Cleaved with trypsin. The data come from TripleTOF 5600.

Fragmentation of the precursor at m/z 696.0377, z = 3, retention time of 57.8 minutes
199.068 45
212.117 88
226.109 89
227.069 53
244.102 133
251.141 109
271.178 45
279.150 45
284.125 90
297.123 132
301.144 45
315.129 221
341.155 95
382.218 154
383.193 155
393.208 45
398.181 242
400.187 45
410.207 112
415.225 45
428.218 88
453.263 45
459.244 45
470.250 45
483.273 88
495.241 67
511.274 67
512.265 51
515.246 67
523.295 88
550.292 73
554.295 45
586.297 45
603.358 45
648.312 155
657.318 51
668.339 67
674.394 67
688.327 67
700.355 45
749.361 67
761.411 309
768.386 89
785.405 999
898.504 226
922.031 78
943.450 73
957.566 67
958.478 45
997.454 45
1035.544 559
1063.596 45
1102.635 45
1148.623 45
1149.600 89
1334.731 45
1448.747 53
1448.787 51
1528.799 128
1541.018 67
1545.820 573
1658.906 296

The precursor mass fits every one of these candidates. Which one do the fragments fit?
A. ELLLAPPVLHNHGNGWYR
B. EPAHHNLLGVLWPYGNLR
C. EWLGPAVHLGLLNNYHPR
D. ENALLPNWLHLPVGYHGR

Select D (ENALLPNWLHLPVGYHGR).

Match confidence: 99%
Fragment matches: 785.405 -> y7, 1545.820 -> y13, 1035.544 -> y9, 761.411 -> int(PNWLHL), 1658.906 -> y14, 898.504 -> y8, 315.129 -> b3, 297.123 -> b3-H2O, 1528.799 -> y13-NH3, 410.207 -> b4-H2O, 768.386 -> y7-NH3, 428.218 -> b4, 523.295 -> b5-H2O, 922.031 -> y16^2, 515.246 -> y4-NH3, 227.069 -> b2-NH3, 1448.747 -> y12, 586.297 -> b10-NH3^2, 393.208 -> y7^2, 1148.623 -> y10, 1334.731 -> y11